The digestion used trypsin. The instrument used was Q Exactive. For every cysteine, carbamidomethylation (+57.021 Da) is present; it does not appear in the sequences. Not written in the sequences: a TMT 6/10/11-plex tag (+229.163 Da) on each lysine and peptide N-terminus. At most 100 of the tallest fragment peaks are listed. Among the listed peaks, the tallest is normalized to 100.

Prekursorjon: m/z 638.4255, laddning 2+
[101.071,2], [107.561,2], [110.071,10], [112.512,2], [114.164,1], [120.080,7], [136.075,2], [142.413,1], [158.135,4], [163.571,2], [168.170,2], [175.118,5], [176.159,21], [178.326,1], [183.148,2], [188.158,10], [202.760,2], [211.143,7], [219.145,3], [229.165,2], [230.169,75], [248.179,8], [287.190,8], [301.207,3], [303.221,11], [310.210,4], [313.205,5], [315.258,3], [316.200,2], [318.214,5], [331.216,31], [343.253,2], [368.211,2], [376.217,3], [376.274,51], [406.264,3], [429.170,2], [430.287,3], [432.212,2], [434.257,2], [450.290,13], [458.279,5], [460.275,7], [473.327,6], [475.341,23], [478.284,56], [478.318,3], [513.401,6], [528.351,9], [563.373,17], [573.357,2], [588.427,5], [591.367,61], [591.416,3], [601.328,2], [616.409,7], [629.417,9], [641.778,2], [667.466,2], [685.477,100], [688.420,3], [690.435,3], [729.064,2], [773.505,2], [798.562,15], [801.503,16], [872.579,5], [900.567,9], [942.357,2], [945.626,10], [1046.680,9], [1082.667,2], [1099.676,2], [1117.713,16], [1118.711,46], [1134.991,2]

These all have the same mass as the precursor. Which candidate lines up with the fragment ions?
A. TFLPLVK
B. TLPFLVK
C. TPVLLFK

Answer: A
Matching the b and y ions to the spectrum gives 12 for A, 9 for B and 5 for C.

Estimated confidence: high, 99%
Explained peaks: {"y4": 685.477, "intact tag": 230.169, "b3": 591.367, "b2": 478.284, "y1": 376.274, "b1": 331.216, "y2": 475.341, "a3": 563.373, "b5": 801.503, "y5": 798.562, "a2": 450.290, "a1": 303.221, "y6": 945.626, "b6": 900.567, "prec-H2O++": 629.417, "F immonium": 120.080, "internal LP": 211.143, "b2-H2O": 460.275, "y3": 588.427, "a6": 872.579, "internal PLV": 310.210, "b4": 688.420, "internal LP-CO": 183.148, "a5": 773.505, "b3-H2O": 573.357, "y4-H2O": 667.466}